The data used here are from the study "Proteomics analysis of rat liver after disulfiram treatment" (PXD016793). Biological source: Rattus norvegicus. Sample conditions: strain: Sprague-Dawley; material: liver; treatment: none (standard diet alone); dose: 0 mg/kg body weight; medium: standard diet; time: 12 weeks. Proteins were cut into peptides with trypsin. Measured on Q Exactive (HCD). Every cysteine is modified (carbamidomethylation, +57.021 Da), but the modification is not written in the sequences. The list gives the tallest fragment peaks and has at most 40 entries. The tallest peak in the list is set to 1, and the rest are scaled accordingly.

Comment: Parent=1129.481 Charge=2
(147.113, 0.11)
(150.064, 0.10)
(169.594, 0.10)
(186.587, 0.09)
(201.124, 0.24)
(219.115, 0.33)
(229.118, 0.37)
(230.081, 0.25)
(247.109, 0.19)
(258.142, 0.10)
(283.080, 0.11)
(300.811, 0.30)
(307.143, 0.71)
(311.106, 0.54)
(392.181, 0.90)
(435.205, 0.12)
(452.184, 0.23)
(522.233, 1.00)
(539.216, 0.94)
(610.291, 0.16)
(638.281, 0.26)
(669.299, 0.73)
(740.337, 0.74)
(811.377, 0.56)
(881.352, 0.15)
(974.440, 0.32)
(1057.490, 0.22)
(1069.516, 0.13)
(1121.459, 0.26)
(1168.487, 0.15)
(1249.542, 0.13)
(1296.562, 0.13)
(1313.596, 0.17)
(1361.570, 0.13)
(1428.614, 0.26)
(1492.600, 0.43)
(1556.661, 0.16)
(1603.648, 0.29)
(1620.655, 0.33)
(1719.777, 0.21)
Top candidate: DLYM[Oxidation]VQDQQM[Oxidation]YAAFSQCK
Reliability: 0.99
Modifications: oxidation on M4 and oxidation on M10
Molecular formula: C96H144N24O33S3
Calculated mass: 2256.9490 Da
Intensity explained: 81%
Cleavages seen: 15 of 17
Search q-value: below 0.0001
Protein match: Dihydropyrimidinase (Dpys, Q63150)
Protein positions: 166-183
Protein's organism: Rattus norvegicus
Precursor neutral mass: 2256.947 Da
Peaks accounted for:
(147.113, 0.11) "y1"
(150.064, 0.10) "?"
(169.594, 0.10) "?"
(186.587, 0.09) "?"
(201.124, 0.24) "a2"
(219.115, 0.33) "int M[Oxidation]V-CO"
(229.118, 0.37) "b2"
(230.081, 0.25) "?"
(247.109, 0.19) "int M[Oxidation]V"
(258.142, 0.10) "?"
(283.080, 0.11) "?"
(300.811, 0.30) "?"
(307.143, 0.71) "y2"
(311.106, 0.54) "int YM[Oxidation]"
(392.181, 0.90) "b3"
(435.205, 0.12) "y3"
(452.184, 0.23) "?"
(522.233, 1.00) "y4"
(539.216, 0.94) "b4"
(610.291, 0.16) "a5"
(638.281, 0.26) "b5"
(669.299, 0.73) "y5"
(740.337, 0.74) "y6"
(811.377, 0.56) "y7"
(881.352, 0.15) "?"
(974.440, 0.32) "y8"
(1057.490, 0.22) "?"
(1069.516, 0.13) "?"
(1121.459, 0.26) "y9"
(1168.487, 0.15) "?"
(1249.542, 0.13) "y10"
(1296.562, 0.13) "?"
(1313.596, 0.17) "y11-CH4SO"
(1361.570, 0.13) "?"
(1428.614, 0.26) "y12-CH4SO"
(1492.600, 0.43) "y12"
(1556.661, 0.16) "?"
(1603.648, 0.29) "y13-NH3"
(1620.655, 0.33) "y13"
(1719.777, 0.21) "y14"